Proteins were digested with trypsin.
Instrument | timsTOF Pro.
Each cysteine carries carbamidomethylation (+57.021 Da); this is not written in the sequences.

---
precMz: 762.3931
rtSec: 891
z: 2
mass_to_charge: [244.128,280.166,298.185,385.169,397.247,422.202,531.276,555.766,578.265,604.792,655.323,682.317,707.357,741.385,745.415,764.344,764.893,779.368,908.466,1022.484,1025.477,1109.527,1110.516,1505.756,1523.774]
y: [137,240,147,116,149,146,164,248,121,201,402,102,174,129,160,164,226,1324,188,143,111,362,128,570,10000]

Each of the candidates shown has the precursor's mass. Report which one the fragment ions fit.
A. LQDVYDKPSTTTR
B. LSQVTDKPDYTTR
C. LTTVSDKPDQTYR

Option C, LTTVSDKPDQTYR.

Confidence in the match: firm, 99%
Fragment ions: {"397.25": "b(4)-H2O", "422.20": "y(3)-NH3", "604.79": "y(10)^2", "655.32": "y(11)^2", "682.32": "y(5)", "745.42": "b(7)", "779.37": "y(6)", "1022.48": "y(8)", "1109.53": "y(9)", "1523.77": "precursor"}